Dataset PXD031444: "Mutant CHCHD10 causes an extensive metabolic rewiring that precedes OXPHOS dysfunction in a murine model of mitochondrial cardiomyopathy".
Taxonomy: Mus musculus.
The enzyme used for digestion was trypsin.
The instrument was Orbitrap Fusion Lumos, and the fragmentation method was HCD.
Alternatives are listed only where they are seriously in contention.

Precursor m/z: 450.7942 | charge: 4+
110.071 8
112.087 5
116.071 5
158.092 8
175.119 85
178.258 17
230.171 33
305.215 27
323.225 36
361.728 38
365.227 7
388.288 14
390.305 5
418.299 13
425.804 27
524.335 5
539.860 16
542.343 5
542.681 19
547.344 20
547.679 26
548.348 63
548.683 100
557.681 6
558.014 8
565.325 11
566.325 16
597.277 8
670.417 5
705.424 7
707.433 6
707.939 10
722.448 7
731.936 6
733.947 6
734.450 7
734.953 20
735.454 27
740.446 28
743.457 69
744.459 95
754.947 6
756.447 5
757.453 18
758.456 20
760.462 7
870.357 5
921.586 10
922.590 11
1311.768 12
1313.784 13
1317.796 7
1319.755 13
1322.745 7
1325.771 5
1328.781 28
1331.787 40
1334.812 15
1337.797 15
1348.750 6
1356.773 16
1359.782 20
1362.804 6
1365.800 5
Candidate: (+304.21)-LK(+304.21)LDK(+304.21)DR (0.98)
Molecular formula: C62[13C]21H145N15[15N]6O21
Bonds covered: 4 of 6
Order not fixed by the main ion series: L3-D4, K5-D6
Ion assignments:
112.09	immonium R-17
158.09	y1-17
175.12	y1
305.22	intact tag
361.73	y3(2+)
390.31	a1
418.30	b1
425.80	b2(2+)
539.86	b4(2+)
542.68	b6(3+)
705.42	y3-17
722.45	y3